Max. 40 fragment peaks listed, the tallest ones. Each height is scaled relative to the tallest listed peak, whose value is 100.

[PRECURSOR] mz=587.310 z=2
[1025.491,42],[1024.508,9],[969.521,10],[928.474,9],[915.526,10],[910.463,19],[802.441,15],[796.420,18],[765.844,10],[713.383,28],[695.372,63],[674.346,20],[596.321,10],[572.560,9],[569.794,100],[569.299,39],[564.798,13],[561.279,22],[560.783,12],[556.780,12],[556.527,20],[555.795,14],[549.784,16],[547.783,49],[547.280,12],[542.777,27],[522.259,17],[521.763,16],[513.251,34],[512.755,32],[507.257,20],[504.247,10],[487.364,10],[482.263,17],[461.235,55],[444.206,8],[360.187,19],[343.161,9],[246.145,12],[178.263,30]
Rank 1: EELKNVTNNL, probability 99%
Modifications: none
Molecular formula: C49H84N14O19
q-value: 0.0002
Neutral mass: 1172.605 Da
Residues the ladder does not order: N5-V6
Peak labels:
[1025.491,42] (b(9)-NH3),[1024.508,9] (b(9)-H2O),[969.521,10] (unassigned),[928.474,9] (b(8)),[915.526,10] (y(8)),[910.463,19] (b(8)-H2O),[802.441,15] (y(7)),[796.420,18] (b(7)-H2O),[765.844,10] (unassigned),[713.383,28] (b(6)),[695.372,63] (b(6)-H2O),[674.346,20] (y(6)),[596.321,10] (unassigned),[572.560,9] (unassigned),[569.794,100] (unassigned),[569.299,39] (unassigned),[564.798,13] (unassigned),[561.279,22] (unassigned),[560.783,12] (unassigned),[556.780,12] (unassigned),[556.527,20] (unassigned),[555.795,14] (unassigned),[549.784,16] (unassigned),[547.783,49] (unassigned),[547.280,12] (unassigned),[542.777,27] (unassigned),[522.259,17] (unassigned),[521.763,16] (b(9)²⁺),[513.251,34] (b(9)-NH3²⁺),[512.755,32] (b(9)-H2O²⁺),[507.257,20] (unassigned),[504.247,10] (unassigned),[487.364,10] (unassigned),[482.263,17] (b(4)-H2O),[461.235,55] (y(4)),[444.206,8] (y(4)-NH3),[360.187,19] (y(3)),[343.161,9] (y(3)-NH3),[246.145,12] (y(2)),[178.263,30] (unassigned)

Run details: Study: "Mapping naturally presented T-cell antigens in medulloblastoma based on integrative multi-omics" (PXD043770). Sample organism: Homo sapiens. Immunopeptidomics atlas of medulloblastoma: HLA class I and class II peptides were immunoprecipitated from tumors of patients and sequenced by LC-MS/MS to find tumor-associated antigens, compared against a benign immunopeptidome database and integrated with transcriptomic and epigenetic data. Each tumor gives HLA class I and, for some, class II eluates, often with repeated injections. Sample details: material: brain tumor tissue; clinical group: medulloblastoma; extract: HLA class I immunoprecipitation (W6/32). The spectra come from peptides that were not subjected to protease digestion. Measured on Orbitrap Fusion Lumos (CID).